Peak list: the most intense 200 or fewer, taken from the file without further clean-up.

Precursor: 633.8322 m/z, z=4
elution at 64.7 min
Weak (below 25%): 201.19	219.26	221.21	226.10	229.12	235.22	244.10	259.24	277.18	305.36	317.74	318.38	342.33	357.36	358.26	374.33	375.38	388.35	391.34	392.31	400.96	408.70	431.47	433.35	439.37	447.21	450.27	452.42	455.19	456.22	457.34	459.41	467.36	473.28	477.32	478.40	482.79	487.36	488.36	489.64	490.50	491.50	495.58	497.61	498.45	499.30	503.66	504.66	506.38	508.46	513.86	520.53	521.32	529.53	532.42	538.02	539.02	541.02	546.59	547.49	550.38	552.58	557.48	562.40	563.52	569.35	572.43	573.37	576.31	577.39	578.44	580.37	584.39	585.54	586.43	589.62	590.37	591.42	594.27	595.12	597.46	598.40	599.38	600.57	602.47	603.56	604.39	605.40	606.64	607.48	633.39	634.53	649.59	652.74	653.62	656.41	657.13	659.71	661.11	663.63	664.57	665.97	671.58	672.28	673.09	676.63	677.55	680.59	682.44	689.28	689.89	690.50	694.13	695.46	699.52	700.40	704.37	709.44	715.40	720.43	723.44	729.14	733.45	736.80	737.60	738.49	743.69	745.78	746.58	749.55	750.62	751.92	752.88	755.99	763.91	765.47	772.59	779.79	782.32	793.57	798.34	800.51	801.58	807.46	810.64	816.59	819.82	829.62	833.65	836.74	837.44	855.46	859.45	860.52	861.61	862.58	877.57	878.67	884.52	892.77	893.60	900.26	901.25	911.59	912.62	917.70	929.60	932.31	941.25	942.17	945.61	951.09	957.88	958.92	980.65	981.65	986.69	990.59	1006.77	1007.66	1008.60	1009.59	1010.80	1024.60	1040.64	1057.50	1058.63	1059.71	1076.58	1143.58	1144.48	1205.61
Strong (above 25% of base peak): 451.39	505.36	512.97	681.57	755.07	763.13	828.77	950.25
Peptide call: [+304.2054]-SLIDQFFGVEFETTM[+31.9898]K[+304.2054], 85%
Elemental formula: C101[13C]14H178N24[15N]2O35S | Precursor mass error: -3.2 ppm | Matched intensity: 17% | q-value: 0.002 | Protein: Ubiquitin carboxyl-terminal hydrolase (Usp14, Q5U2N2) | Neutral mass: 2531.300 Da
Labelled peaks: b1 at 392.31, y1 at 451.39, y1 M+1 at 452.42, a2 at 477.32, b2-H2O at 487.36, b2-H2O M+1 at 488.36, b2 at 505.36, b2 M+1 at 506.38, y9^2+ at 689.28, b4 at 733.45, y10^2+ at 763.13, y4 at 816.59, y11^2+ at 836.74, b5 at 861.61, b5 M+1 at 862.58, y5 at 945.61, b6 at 1008.60, b6 M+1 at 1009.59

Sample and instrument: This sample is of Rattus rattus origin. Recorded for this sample: material: INS-1E insulinoma cells; strain: INS-1E. The peptides result from digestion with trypsin. MS instrument: LTQ Orbitrap Velos | fragmentation: CID. Low-resolution MS/MS; allow 0.5 m/z on fragment masses.